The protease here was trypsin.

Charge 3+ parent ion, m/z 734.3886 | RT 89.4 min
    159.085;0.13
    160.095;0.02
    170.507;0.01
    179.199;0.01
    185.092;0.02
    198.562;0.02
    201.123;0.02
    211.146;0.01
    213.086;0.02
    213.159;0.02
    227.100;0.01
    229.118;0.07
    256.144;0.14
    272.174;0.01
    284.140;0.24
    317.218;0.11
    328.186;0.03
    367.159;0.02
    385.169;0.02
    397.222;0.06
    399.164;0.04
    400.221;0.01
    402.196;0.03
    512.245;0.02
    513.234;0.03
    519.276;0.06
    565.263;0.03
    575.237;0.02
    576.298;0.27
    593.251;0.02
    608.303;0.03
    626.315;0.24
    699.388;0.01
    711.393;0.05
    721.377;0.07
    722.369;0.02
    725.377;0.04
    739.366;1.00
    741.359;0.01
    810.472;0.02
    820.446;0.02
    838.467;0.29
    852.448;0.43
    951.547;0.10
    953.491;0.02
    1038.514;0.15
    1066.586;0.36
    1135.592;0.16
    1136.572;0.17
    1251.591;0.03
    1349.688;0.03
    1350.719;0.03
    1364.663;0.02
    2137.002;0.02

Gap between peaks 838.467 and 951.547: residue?
Subtraction gives 113.080, which matches the residue mass of leucine or isoleucine (L/I) (113.084).

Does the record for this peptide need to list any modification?
No modifications to list.

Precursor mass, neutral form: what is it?
2200.144 Da, from (m/z − 1.00728) × 3.

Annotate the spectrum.
y3 +GIK 317.218
y5 +SD 519.276
y6 +G 576.298
y7 +Y 739.366
y8 +I 852.448
y9 +W 1038.514
y10 +P 1135.592
b2 +LP 211.146
b6 626.315
b8 +IV 838.467
b9 +I 951.547
b10 +D 1066.586
b12 +PW 1349.688
b6-H2O 608.303
b7-H2O 721.377
b7-NH3 722.369
b8-H2O 820.446
a8 810.472
int(DP-CO) 185.092
int(ID-CO) 201.123
int(DP) 213.086
int(IV) 213.159
int(ID) 229.118
int(PW-CO) 256.144
int(PW) 284.140
int(VID) 328.186
int(PEGT) 385.169
int(PWI) 397.222
int(DPW) 399.164
int(GTQI) 400.221
int(PEGTQ) 513.234

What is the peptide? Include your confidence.
LPEGTQIVIDPWIYGSDGIK
Probability correct: 99%

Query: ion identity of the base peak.
m/z 739.366 is due to y7, that is, the last 7 residues (YGSDGIK), charge 1+.

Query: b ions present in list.
b2, b6, b8, b9, b10 and b12.

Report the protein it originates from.
Amine oxidase (SMACR_08598, A0A8S8ZVK4), residues 167 to 186.